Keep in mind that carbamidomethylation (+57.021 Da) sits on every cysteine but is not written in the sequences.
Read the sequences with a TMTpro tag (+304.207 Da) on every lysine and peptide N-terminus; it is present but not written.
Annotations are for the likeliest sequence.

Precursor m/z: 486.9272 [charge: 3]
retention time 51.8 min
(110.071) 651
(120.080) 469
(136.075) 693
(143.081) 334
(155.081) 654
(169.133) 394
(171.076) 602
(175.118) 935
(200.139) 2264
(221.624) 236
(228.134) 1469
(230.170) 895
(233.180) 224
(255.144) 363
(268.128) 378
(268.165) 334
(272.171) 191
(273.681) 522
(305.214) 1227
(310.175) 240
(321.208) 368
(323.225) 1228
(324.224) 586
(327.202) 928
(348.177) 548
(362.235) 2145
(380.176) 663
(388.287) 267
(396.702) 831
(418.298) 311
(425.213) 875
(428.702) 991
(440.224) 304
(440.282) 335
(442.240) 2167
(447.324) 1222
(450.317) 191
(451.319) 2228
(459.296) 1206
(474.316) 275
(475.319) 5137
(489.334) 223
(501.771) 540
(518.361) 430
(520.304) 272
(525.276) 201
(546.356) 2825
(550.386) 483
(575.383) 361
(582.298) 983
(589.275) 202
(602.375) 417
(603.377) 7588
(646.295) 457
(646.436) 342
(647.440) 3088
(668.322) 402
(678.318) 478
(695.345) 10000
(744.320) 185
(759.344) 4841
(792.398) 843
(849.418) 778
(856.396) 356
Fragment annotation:
175.118: y1 +R
272.171: y2 +P
442.240: y4 +P[Oxidation]G
221.624: y4(2+)
589.275: y5 +M[Oxidation]
646.295: y6 +G
759.344: y7 +P[Oxidation]
380.176: y7(2+)
856.396: y8 +P
428.702: y8(2+)
362.235: b1 +G
475.319: b2 +L
546.356: b3 +A
603.377: b4 +G
255.144: y2-NH3
425.213: y4-NH3
525.276: y5-CH4SO
582.298: y6-CH4SO
695.345: y7-CH4SO
348.177: y7-CH4SO(2+)
792.398: y8-CH4SO
396.702: y8-CH4SO(2+)
849.418: y9-CH4SO
447.324: a2
518.361: a3
575.383: a4
143.081: internal P[Oxidation]G-CO
155.081: internal GP
171.076: internal P[Oxidation]G
268.128: internal GPP[Oxidation]
305.214: tag ion
First choice: GLAGPP[Oxidation]GM[Oxidation]P[Oxidation]GPR (moderate)
Observed mass: 1457.760 Da

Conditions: Sample species: Homo sapiens. For digestion, trypsin was used. Fragmentation was carried out by HCD, with Orbitrap Exploris 480 as the instrument.